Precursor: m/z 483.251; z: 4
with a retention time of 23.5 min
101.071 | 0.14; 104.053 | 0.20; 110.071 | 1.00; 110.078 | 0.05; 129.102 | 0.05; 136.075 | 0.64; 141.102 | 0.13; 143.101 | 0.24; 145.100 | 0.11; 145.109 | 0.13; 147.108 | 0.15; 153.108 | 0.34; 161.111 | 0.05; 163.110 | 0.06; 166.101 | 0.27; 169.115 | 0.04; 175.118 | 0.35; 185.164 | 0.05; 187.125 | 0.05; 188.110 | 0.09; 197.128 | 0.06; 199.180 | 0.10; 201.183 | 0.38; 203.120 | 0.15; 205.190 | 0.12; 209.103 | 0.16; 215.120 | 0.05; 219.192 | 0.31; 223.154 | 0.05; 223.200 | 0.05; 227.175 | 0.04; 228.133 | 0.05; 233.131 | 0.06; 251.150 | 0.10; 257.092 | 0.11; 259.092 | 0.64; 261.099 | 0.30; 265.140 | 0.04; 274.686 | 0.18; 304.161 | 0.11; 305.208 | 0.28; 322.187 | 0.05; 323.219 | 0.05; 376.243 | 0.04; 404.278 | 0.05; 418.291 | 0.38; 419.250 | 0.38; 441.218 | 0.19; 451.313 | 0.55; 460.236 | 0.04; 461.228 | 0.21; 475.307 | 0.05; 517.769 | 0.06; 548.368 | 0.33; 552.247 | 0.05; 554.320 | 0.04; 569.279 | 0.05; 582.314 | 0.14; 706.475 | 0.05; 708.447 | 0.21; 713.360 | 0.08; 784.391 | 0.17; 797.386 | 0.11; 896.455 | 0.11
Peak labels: 175.118 y1 | 304.161 y2 | 441.218 y3 | 569.279 y4 | 797.386 y6 | 896.455 y7 | 419.250 b1 | 582.314 b2 | 713.360 b3 | 784.391 b4 | 461.228 b5^2 | 517.769 b6^2 | 552.247 y4-NH3 | 554.320 a2 | 322.187 internal AHL | 101.071 imm(Q) | 104.053 imm(M) | 110.071 imm(H) | 136.075 imm(Y) | 305.208 intact tag
Candidate sequences: {"[iTRAQ8plex]-NYMAHLVEVQHER": "99%"}
Mods: an iTRAQ 8-plex tag on the N-terminus
Theoretical neutral mass: 1928.9834 Da
Share of listed intensity explained: 40%
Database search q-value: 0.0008
Residues whose order the peaks leave open: E8-V9

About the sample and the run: Protease used: trypsin. MS used: Q Exactive.